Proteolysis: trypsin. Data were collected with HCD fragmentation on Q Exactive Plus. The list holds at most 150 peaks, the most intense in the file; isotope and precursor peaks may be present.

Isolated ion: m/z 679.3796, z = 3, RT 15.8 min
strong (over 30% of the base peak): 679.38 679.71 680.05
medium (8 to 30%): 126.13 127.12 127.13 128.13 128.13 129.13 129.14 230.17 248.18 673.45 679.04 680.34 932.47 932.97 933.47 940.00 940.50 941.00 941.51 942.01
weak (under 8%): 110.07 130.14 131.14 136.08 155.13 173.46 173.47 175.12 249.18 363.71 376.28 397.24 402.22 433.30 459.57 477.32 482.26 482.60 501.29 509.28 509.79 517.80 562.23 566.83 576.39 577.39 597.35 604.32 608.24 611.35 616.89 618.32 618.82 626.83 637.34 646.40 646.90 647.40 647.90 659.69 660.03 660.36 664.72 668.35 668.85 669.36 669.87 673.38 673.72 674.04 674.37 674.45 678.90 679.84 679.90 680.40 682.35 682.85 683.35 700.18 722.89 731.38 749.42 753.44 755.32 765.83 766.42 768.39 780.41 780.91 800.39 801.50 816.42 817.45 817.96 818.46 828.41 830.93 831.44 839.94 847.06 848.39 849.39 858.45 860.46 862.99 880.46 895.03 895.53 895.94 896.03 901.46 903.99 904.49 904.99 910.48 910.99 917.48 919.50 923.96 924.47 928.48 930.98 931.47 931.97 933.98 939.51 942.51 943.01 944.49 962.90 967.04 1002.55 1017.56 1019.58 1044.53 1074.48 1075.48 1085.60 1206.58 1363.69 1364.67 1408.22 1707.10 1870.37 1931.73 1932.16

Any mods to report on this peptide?
Yes, as follows: a TMT 6/10/11-plex tag on the N-terminus, a TMT 6/10/11-plex tag on K4, dioxidation on W6 and a TMT 6/10/11-plex tag on K11.

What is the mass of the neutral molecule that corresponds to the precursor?
Multiplying (m/z − 1.00728) by 3 gives a neutral mass of 2035.117 Da.

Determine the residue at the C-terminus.
Lysine, K.

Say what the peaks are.
* 376.28 = y1
* 477.32 = y2
* 576.39 = y3
* 673.45 = y4
* 801.50 = y5
* 1019.58 = y6
* 753.44 = y8(2+)
* 817.96 = y9(2+)
* 402.22 = b2
* 1017.56 = b5
* 509.28 = b5(2+)
* 618.32 = b6(2+)
* 1363.69 = b7
* 682.35 = b7(2+)
* 780.41 = b9(2+)
* 830.93 = b10(2+)
* 1002.55 = y6-NH3
* 501.29 = y6-H2O(2+)
* 673.38 = precursor-H2O(3+)
* 679.38 = precursor(3+)
* 230.17 = tag ion
* 126.13 = reporter ion
* 127.12 = reporter ion
* 127.13 = reporter ion
* 128.13 = reporter ion
* 128.13 = reporter ion
* 129.13 = reporter ion
* 129.14 = reporter ion
* 130.14 = reporter ion
* 131.14 = reporter ion
* 509.79 = b5(2+) isotope
* 618.82 = b6(2+) isotope
* 679.71 = precursor(3+) isotope
* 680.05 = precursor(3+) 2nd isotope
* 682.85 = b7(2+) isotope
* 683.35 = b7(2+) 2nd isotope
* 780.91 = b9(2+) isotope
* 818.46 = y9(2+) isotope

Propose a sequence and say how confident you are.
  [TMT6plex]-GDEK[TMT6plex]EW[Dioxidation]QPVTK[TMT6plex] | strong, 90%

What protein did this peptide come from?
Small ribosomal subunit protein uS5 (CTHT_0047910, G0SAV4, Chaetomium thermophilum), residues 38 to 48.

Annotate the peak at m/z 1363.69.
You are looking at b7 at m/z 1363.69, which corresponds to the first 7 residues (GDEKEWQ), charge 1+.

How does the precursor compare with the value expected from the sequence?
The calculated m/z equals 679.3804; accordingly, the error equals -1.2 ppm.